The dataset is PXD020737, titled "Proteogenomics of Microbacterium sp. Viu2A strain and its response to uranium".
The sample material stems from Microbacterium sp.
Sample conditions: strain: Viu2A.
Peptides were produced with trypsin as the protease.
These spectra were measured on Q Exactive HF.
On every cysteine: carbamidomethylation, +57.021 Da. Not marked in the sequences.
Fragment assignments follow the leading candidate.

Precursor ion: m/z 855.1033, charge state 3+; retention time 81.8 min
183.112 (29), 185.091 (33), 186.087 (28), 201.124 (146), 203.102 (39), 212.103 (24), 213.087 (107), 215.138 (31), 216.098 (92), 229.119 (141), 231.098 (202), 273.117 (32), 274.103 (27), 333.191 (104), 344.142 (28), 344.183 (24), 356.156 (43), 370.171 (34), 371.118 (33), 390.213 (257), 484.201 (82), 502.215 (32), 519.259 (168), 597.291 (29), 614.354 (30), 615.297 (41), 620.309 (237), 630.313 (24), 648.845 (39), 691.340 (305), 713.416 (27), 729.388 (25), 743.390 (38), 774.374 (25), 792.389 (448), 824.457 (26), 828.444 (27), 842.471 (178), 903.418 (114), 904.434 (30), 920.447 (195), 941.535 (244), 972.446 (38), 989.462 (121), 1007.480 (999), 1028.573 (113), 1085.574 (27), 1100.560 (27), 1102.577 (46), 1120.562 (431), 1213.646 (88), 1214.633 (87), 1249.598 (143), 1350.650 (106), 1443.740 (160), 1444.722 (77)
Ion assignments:
| m/z | ion |
|---|---|
| 333.191 | y2 |
| 390.213 | y3 |
| 519.259 | y4 |
| 620.309 | y5 |
| 691.340 | y6 |
| 792.389 | y7 |
| 920.447 | y8 |
| 1007.480 | y9 |
| 1120.562 | y10 |
| 1249.598 | y11 |
| 1350.650 | y12 |
| 229.119 | b2 |
| 344.142 | b3 |
| 502.215 | b5 |
| 615.297 | b6 |
| 743.390 | b7 |
| 842.471 | b8 |
| 941.535 | b9 |
| 1028.573 | b10 |
| 1085.574 | b11 |
| 1213.646 | b12 |
| 1443.740 | b14 |
| 774.374 | y7-18 |
| 903.418 | y8-17 |
| 989.462 | y9-18 |
| 484.201 | b5-18 |
| 597.291 | b6-18 |
| 824.457 | b8-18 |
| 648.845 | b13-18^2 |
| 201.124 | a2 |
| 186.087 | internal GQ |
| 203.102 | internal TE-28 |
| 213.087 | internal TE-18 |
| 215.138 | internal TL |
| 216.098 | internal SQ |
| 231.098 | internal TE |
| 274.103 | internal DGT |
| 344.183 | internal TEI |
Putative peptide: IDDGTLKVVSGQTEISQTATEGWK, 0.99
Modified residues: none
Elemental formula: C110H179N29O41
Precursor mass error: +2.6 ppm
Observed mass: 2562.288 Da